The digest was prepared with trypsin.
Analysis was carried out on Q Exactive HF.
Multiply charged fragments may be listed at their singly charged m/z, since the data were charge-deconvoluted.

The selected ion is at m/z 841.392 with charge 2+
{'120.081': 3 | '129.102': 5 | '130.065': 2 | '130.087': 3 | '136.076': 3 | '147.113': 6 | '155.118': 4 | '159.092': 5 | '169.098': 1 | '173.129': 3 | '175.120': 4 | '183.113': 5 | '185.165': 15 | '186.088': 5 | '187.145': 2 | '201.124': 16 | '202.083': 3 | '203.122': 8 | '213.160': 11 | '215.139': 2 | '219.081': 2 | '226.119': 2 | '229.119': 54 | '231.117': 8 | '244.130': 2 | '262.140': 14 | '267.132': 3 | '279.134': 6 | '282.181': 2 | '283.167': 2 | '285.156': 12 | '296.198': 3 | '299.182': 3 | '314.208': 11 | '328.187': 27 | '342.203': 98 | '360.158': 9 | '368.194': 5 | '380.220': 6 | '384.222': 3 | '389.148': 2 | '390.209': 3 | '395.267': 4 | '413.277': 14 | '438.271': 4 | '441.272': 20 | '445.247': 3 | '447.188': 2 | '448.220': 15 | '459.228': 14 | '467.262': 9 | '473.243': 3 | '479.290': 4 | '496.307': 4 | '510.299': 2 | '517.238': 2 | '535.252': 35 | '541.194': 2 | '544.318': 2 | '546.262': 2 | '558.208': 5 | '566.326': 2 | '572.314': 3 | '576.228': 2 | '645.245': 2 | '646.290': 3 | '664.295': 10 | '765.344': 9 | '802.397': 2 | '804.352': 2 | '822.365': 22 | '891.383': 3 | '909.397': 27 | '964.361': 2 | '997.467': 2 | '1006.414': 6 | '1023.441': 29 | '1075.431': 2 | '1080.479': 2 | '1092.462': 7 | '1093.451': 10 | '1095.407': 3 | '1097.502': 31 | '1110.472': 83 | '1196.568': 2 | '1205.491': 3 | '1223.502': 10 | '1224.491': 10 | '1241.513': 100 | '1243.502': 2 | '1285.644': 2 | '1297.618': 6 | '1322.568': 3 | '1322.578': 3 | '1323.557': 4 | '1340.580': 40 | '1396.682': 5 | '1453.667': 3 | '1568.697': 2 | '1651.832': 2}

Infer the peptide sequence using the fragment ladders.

The 2+ precursor at m/z 841.392 corresponds to a neutral mass of 1680.769 Da.

y ladder from the C-terminus, baseline water + proton = 19.018:
y1 147.113: +128.095 = K
y2 262.140: +115.027 = D
y3 448.220: +186.080 = W
y4 535.252: +87.032 = S
y5 664.295: +129.043 = E
y6 765.344: +101.049 = T
y7 822.365: +57.021 = G
y8 909.397: +87.032 = S
y9 1023.441: +114.044 = N
y10 1110.472: +87.031 = S
y11 1241.513: +131.041 = M
y12 1340.580: +99.067 = V
y13 1453.667: +113.087 = L/I
y14 1568.697: +115.030 = D
Step from the last y ion to MH+: 113.08 = L/I

In the b series, reading runs from the N-terminus and begins at a proton (1.007):
b2 229.119: +228.112 = a gap that may be D + L/I, or E + V, or M + P (this step gives no order)
b3 342.203: +113.084 = L/I
b4 441.272: +99.069 = V
b5 572.314: +131.042 = M

With a calculated mass of 1680.767 Da, IDIVMSNSGTESWDK is the matched peptide. Note that the steps do not separate L from I.

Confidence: high
Peak labels: 129.102 is y1-H2O, 130.087 is y1-NH3, 147.113 is y1, 159.092 is immonium W, 185.165 is IV-CO internal, 201.124 is a2, 202.083 is SN internal, 203.122 is VM-CO internal, 213.160 is IV internal, 219.081 is MS internal, 229.119 is b2, 231.117 is VM internal, 244.130 is y2-H2O, 262.140 is y2, 314.208 is a3, 328.187 is DIV internal, 342.203 is b3, 389.148 is SWD internal, 413.277 is a4, 441.272 is b4, 448.220 is y3, 459.228 is DIVM internal, 517.238 is y4-H2O, 535.252 is y4, 544.318 is a5, 572.314 is b5, 646.290 is y5-H2O, 664.295 is y5, 765.344 is y6, 804.352 is y7-H2O, 822.365 is y7, 891.383 is y8-H2O, 909.397 is y8, 1006.414 is y9-NH3, 1023.441 is y9, 1092.462 is y10-H2O, 1093.451 is y10-NH3, 1110.472 is y10, 1223.502 is y11-H2O, 1224.491 is y11-NH3, 1241.513 is y11, 1322.568 is y12-H2O, 1323.557 is y12-NH3, 1340.580 is y12, 1453.667 is y13, 1568.697 is y14